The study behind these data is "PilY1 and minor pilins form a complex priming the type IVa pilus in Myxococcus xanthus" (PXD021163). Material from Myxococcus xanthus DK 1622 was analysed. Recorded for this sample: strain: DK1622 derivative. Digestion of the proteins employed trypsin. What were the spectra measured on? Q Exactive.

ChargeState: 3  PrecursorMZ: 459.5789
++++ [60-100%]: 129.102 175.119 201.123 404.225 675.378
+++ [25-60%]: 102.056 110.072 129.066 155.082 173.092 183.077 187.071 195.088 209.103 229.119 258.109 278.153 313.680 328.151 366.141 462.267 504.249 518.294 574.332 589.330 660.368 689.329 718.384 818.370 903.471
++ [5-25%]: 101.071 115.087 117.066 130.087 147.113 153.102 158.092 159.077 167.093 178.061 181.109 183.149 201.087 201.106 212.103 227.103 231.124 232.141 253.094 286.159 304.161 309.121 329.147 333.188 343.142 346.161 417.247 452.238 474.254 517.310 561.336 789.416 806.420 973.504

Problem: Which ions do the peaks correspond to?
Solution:
| m/z | ion |
|---|---|
| 175.119 | y(1) +R |
| 462.267 | y(4) +SSL |
| 561.336 | y(5) +V |
| 675.378 | y(6) +N |
| 806.420 | y(7) +M |
| 903.471 | y(8) +P |
| 452.238 | y(8)^2+ |
| 474.254 | b(4) |
| 286.159 | b(5)^2+ +P |
| 158.092 | y(1)-NH3 |
| 229.119 | b(4)-NH3^2+ |
| 343.142 | int(PMN) |
| 346.161 | int(HAH) |
| 110.072 | immonium H |

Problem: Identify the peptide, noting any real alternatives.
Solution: KHAHPMNVSSLR (99%)
Probably co-isolated: EAGSGLATGR, charge 2, m/z 459.74; its peaks: b(2) 201.087, y(2) 232.141, b(3) 258.109, y(3) 333.188, y(4) 404.225, y(5) 517.310, y(6) 574.332, y(8) 718.384, y(9) 789.416